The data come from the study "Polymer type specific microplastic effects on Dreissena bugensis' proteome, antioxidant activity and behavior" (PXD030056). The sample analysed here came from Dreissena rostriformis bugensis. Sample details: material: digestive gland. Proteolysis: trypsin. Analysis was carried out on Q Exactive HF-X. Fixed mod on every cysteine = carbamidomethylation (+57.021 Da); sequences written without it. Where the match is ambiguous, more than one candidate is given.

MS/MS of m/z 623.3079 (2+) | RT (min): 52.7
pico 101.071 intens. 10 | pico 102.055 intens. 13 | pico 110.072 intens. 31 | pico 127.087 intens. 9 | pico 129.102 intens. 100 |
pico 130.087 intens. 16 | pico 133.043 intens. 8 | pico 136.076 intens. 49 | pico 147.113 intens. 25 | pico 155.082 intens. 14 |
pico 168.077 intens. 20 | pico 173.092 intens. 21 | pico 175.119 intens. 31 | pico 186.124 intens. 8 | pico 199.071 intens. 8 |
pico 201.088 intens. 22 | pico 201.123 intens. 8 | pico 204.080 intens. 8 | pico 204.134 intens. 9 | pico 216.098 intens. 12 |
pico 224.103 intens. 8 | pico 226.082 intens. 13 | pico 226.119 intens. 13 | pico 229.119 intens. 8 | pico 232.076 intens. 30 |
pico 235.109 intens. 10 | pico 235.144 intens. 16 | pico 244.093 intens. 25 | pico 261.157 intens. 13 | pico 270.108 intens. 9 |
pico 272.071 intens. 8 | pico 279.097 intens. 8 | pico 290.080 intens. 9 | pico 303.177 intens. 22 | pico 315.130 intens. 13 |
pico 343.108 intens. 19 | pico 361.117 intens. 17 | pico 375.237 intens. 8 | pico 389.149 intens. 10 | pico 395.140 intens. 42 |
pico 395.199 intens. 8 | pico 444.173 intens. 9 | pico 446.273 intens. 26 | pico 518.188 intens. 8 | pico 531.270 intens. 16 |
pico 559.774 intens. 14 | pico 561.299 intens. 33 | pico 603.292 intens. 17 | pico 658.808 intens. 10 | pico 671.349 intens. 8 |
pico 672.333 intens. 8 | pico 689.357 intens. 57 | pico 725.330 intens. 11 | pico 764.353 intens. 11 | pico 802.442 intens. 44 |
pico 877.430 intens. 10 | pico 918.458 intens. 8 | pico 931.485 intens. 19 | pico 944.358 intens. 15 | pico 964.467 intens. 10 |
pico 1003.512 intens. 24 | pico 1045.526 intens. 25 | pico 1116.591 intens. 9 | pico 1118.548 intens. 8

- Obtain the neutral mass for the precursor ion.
  Applying (m/z − 1.00728) × 2 yields 1244.601 Da.

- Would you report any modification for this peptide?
  None.

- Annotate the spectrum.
  101.071: immonium Q | 102.055: immonium E | 173.092: a2 | 175.119: y1 | 201.088: b2 | 315.130: b3 | 375.237: y3 | 444.173: b4 | 446.273: y4 | 561.299: y5 | 671.349: y6-H2O | 672.333: y6-NH3 | 689.357: y6 | 802.442: y7 | 931.485: y8 | 1045.526: y9

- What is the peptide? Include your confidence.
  {"AENELQDATVR": "99%"}